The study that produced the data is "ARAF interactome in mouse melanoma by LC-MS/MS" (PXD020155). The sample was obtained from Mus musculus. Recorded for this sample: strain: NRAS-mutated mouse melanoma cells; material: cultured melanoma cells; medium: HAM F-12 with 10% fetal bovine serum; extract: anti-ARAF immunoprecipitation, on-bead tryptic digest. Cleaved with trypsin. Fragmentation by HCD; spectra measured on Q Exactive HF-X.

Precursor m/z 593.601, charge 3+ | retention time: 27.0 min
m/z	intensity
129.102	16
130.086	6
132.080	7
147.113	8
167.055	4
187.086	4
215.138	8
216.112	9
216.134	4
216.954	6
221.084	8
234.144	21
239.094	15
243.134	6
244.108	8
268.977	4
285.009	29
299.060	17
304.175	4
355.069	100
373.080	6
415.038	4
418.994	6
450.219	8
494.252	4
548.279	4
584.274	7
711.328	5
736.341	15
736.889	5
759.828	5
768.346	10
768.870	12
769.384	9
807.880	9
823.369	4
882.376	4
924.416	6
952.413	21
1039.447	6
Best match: GWNAEQNGMKDGTQSR
Probability: 0.60
Labelled peaks:
548.279: y5
711.328: y13 2+
768.346: y14 2+
244.108: b2
759.828: y14-NH3 2+
216.112: a2